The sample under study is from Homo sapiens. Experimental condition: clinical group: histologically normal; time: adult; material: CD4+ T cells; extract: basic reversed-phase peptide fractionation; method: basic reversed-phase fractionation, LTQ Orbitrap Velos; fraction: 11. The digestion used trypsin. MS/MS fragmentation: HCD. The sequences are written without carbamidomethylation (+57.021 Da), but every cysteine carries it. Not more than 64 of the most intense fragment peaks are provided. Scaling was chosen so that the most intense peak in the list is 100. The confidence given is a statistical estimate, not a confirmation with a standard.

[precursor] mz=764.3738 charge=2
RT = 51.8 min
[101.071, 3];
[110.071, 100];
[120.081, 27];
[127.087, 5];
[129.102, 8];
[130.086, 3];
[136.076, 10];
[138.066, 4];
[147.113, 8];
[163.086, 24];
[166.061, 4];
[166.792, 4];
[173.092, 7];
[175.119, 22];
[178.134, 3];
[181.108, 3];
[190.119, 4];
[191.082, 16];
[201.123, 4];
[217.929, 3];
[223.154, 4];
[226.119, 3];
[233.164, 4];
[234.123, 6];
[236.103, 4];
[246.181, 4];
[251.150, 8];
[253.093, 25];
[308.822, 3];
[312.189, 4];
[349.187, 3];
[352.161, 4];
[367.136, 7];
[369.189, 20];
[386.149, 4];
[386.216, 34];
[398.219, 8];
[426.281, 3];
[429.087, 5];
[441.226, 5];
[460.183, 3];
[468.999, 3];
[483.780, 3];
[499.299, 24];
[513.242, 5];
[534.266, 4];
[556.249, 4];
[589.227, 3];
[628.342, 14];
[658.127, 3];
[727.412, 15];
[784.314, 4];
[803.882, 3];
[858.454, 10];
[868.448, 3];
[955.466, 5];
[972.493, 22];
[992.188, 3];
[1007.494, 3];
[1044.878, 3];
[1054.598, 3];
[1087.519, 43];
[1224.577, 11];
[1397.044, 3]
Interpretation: (carb)-FLHDNMVEIPNR (prob. 99%)
Calculated monoisotopic mass: 1526.7300 Da
Error: +2.0 ppm
Species: Homo sapiens
Observed mass: 1526.733 Da
Annotation:
110.07 imm(H)
120.08 imm(F)
163.09 a1
175.12 y1
191.08 b1
223.15 int LH-CO
251.15 int LH
253.09 int HD
367.14 int HDN
369.19 y3-NH3
386.22 y3
441.23 b3
460.18 int DNMV
499.30 y4
556.25 b4
628.34 y5
727.41 y6
784.31 b6-NH3
858.45 y7
955.47 y8-NH3
972.49 y8
1087.52 y9
1224.58 y10